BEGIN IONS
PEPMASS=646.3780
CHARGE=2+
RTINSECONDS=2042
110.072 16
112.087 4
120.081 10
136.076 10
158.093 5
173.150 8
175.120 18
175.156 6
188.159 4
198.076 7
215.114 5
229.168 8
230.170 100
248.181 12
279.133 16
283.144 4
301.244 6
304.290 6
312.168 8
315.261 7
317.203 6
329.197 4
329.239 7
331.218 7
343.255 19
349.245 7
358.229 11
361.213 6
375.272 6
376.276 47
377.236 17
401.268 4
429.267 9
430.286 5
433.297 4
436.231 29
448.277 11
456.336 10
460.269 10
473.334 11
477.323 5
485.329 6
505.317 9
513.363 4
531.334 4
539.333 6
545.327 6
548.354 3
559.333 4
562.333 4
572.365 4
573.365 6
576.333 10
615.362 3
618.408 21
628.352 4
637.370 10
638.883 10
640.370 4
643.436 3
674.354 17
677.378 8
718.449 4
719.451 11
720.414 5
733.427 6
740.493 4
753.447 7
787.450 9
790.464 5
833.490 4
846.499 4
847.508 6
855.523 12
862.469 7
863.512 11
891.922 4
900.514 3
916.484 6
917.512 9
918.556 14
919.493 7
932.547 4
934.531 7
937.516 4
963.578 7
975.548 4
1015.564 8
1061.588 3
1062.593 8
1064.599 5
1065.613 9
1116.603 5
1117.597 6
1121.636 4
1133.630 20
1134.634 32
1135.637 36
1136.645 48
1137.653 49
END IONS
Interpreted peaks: 230.17 is cleaved tag, 317.20 is b1, 376.28 is y1, 430.29 is b2, 505.32 is y2, 531.33 is a3, 559.33 is b3, 618.41 is y3, 637.37 is precursor-H2O++, 674.35 is b4, 733.43 is y4, 787.45 is b5, 862.47 is y5, 916.48 is b6, 975.55 is y6
Candidate peptides:
  (tmt)-SLEDLEK(tmt) (0.85)
  (tmt)-SIEDIEK(tmt) (0.05)
Formula: C51[13C]8H100N10[15N]2O19 | Theoretical neutral mass: 1290.7437 Da | Precursor mass error: -1.7 ppm | Explained intensity: 25% | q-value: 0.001 | Neutral mass: 1290.741 Da

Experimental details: The sample was obtained from Rattus norvegicus. Experimental condition: material: adenohypophysis; multiplexed conditions: negative control and GnRH (gonadorelin) treated. Proteins were subjected to digestion with trypsin. Spectra were recorded on Q Exactive HF using HCD fragmentation.